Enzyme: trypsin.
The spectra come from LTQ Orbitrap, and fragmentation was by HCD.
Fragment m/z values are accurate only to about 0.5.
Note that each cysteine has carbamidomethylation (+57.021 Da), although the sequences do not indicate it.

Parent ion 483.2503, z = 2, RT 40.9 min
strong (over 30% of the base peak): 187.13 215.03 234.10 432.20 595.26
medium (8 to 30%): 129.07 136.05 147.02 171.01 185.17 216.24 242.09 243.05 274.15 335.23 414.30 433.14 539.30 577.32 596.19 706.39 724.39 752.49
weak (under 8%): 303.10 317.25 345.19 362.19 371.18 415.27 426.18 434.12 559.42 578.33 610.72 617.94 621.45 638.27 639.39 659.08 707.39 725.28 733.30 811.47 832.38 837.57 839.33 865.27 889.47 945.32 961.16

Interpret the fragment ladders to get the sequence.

Neutral precursor mass: 964.486 Da, from m/z 483.2503 at charge 2+.

In the y series, reading runs from the C-terminus and begins at water plus a proton (19.018):
y1 147.02: +128.00 = K/Q
y2 234.10: +87.08 = S
y3 335.23: +101.13 = T
y4 432.20: +96.97 = P
y5 595.26: +163.06 = Y
y6 724.39: +129.13 = E
Last y ion to whole peptide (MH+): 241.10 = tentatively K/Q + L/I, order unknown

b series, read from the N-terminus, starting from a proton (1.007):
b? 129.07: +128.06 = tentatively K/Q, or A + G, order unknown
b? 242.09: +113.02 = L/I
b? 371.18: +129.09 = E

Together the steps give <128.06>LEYPTS(K/Q), with each open stretch written as its mass. I and L are not distinguished.

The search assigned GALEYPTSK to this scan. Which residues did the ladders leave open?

Gap 128.06 -> GA (128.059)
Whole peptide: calculated 964.487 Da, measured 964.486.

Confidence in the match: secure, 99%
Peak annotations:
  432.20 y4
  595.26 y5
  234.10 y2
  724.39 y6
  129.07 b2
  433.14 y4 isotope
  706.39 y6-H2O
  242.09 b3
  335.23 y3
  147.02 y1
  136.05 immonium Y
  577.32 y5-H2O
  596.19 y5 isotope
  317.25 y3-H2O
  371.18 b4
  707.39 y6-H2O isotope
  725.28 y6 isotope